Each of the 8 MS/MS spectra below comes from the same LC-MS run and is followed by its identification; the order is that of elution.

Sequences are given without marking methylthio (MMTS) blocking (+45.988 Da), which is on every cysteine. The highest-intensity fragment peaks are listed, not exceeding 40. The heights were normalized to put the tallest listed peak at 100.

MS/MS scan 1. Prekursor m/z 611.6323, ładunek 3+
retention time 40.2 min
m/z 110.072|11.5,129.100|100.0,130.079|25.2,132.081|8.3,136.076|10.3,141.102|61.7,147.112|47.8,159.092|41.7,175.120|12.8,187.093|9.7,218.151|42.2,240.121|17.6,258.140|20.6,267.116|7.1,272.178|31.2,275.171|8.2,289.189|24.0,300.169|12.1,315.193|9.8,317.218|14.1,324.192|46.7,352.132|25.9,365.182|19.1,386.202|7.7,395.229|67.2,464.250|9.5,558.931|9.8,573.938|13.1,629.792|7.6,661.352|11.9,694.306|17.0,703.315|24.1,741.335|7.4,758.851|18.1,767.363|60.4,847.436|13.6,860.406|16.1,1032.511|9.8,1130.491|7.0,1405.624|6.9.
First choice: IWKEEDGQWKEEQK
Match confidence: 99%
Alternatives: none
Mods: none
Monoisotopic mass: 1831.8741 Da
Fragment ions:
147.112 y1
275.171 y2
661.352 y5
847.436 y6
1032.511 y8
1405.624 y11
703.315 y11²⁺
767.363 y12²⁺
860.406 y13²⁺
573.938 y13³⁺
300.169 b2
386.202 y3-H2O
629.792 y10-H2O²⁺
694.306 y11-H2O²⁺
758.851 y12-NH3²⁺
272.178 a2
159.092 Imm-W

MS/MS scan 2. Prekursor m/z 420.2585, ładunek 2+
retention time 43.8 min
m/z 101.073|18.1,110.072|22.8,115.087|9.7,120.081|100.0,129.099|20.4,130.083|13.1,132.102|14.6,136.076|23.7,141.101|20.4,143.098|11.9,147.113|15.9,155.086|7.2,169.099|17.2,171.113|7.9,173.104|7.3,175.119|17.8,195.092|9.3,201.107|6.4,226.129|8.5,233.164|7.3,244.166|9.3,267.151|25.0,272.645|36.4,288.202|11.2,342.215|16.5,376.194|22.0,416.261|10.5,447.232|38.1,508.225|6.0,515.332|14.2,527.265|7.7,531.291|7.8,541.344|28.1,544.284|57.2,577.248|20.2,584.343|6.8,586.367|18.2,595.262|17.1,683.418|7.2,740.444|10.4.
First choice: VGPAVLQR
Match confidence: 90%
Alternatives: none
Mods: none
Monoisotopic mass: 838.5025 Da
Fragment ions:
175.119 y1
416.261 y3
515.332 y4
586.367 y5
683.418 y6
342.215 y6²⁺
740.444 y7

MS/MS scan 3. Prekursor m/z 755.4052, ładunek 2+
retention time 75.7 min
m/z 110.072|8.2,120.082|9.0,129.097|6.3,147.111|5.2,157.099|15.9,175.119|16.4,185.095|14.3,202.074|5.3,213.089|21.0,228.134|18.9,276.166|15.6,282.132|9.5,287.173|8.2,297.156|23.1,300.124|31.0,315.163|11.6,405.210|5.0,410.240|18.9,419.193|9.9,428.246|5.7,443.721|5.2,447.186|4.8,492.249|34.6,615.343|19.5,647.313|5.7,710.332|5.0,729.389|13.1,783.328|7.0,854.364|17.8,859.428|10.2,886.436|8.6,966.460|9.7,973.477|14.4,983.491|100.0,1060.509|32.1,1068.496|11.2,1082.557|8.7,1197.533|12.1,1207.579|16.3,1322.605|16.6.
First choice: NLSLVPPAAPSSGSGR
Match confidence: 90%
Alternatives: none
Mods: none
Monoisotopic mass: 1508.7947 Da
Fragment ions:
175.119 y1
647.313 y7
886.436 y10
443.721 y10²⁺
983.491 y11
492.249 y11²⁺
1082.557 y12
228.134 b2
315.163 b3
428.246 b4
966.460 y11-NH3
297.156 b3-H2O
410.240 b4-H2O
287.173 a3
Likely also present: SGGIETIANEYSDR, charge 2, m/z 756.35; its peaks: y6 783.328, y7 854.364, y9 1068.496, y10 1197.533

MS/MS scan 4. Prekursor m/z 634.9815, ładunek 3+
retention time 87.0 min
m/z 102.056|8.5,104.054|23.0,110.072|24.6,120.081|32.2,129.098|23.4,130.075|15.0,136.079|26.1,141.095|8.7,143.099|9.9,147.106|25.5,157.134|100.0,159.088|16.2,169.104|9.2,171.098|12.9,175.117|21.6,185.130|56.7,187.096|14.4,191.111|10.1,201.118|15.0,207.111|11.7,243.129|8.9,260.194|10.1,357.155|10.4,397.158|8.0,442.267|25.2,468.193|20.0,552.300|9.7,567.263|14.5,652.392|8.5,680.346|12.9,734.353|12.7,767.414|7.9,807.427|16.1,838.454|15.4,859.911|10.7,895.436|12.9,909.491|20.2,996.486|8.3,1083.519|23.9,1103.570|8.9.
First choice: ALEEDIEGHAADVAHAVR
Match confidence: 90%
Alternatives: none
Mods: none
Monoisotopic mass: 1901.9232 Da
Fragment ions:
175.117 y1
652.392 y6
767.414 y7
838.454 y8
909.491 y9
1103.570 y11
859.911 y16²⁺
185.130 b2
157.134 a2
102.056 Imm-E
110.072 Imm-H

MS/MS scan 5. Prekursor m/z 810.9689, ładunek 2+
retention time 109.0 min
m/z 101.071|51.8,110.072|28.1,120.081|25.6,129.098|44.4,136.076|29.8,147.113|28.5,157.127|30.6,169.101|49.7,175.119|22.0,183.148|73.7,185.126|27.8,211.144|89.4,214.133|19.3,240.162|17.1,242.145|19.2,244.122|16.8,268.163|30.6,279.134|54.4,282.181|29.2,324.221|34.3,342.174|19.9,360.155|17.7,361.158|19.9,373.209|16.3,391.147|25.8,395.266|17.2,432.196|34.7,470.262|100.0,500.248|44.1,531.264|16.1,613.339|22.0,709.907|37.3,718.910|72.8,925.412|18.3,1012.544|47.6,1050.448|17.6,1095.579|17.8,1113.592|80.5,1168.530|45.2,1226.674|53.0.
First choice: ALPLLTGTQLIHTDK
Match confidence: 99%
Alternatives: none
Mods: none
Monoisotopic mass: 1619.9247 Da
Fragment ions:
147.113 y1
500.248 y4
1012.544 y9
1113.592 y10
1226.674 y11
718.910 y13²⁺
282.181 b3
395.266 b4
1095.579 y10-H2O
709.907 y13-H2O²⁺
373.209 LTGT internal
101.071 Imm-Q
110.072 Imm-H

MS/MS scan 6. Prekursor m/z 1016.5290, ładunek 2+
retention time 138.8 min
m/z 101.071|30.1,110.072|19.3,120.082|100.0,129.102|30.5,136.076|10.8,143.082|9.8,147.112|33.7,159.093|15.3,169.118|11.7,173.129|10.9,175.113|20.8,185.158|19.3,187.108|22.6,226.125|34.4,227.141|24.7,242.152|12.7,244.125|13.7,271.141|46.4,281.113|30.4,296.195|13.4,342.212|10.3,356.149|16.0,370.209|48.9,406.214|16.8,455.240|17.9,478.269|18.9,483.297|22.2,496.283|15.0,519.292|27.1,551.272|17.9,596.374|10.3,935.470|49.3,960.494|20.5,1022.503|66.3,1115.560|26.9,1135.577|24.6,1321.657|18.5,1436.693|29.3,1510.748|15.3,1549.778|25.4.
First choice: AAQVILDWISPSSISTSEK
Match confidence: 99%
Alternatives: none
Mods: none
Monoisotopic mass: 2031.0524 Da
Fragment ions:
147.112 y1
551.272 y5
935.470 y9
1022.503 y10
1135.577 y11
1321.657 y12
1436.693 y13
1549.778 y14
143.082 b2
271.141 b3
370.209 b4
483.297 b5
596.374 b6
129.102 y1-H2O
342.212 a4
101.071 Imm-Q
159.093 Imm-W

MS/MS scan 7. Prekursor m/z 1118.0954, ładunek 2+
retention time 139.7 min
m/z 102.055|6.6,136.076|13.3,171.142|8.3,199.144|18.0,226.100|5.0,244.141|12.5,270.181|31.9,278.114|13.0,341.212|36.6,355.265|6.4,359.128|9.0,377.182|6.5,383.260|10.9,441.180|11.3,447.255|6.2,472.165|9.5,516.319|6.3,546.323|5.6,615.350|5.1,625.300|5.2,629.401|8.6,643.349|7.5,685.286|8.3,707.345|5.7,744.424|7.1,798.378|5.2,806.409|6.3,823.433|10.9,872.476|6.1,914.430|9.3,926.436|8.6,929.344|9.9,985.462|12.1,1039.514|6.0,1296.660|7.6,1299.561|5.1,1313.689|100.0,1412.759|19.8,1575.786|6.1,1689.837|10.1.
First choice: VVALYNYVPMNVQDLQLQK
Match confidence: 99%
Alternatives: none
Mods: none
Monoisotopic mass: 2234.1769 Da
Fragment ions:
516.319 y4
629.401 y5
744.424 y6
872.476 y7
1313.689 y11
1412.759 y12
1689.837 y14
199.144 b2
270.181 b3
383.260 b4
546.323 b5
823.433 b7
1296.660 y11-NH3
643.349 b6-NH3
806.409 b7-NH3
278.114 YN internal
377.182 NYV internal
136.076 Imm-Y

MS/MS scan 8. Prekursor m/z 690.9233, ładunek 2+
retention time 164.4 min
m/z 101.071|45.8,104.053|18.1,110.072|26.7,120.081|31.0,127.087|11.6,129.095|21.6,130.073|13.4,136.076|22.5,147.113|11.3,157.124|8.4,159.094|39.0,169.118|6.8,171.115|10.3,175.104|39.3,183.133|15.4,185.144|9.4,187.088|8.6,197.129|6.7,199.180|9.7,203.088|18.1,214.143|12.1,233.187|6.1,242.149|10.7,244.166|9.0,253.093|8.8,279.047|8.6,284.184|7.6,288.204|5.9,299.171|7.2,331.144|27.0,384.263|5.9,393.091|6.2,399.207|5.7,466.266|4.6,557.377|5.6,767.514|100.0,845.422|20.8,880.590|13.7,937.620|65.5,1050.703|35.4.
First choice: AMQLGLPILGVLR
Match confidence: 99%
Alternatives: none
Mods: none
Monoisotopic mass: 1379.8323 Da
Fragment ions:
288.204 y2
557.377 y5
767.514 y7
384.263 y7²⁺
880.590 y8
937.620 y9
1050.703 y10
203.088 b2
331.144 b3
299.171 QLG internal
101.071 Imm-Q
104.053 Imm-M

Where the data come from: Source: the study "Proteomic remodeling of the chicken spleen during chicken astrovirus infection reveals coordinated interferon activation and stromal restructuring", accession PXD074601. Organism: Gallus gallus. Sample conditions: strain: specific-pathogen-free White Leghorn; material: spleen; time: 4 days post-infection. For digestion, trypsin was used. Analysis was carried out on Q Exactive.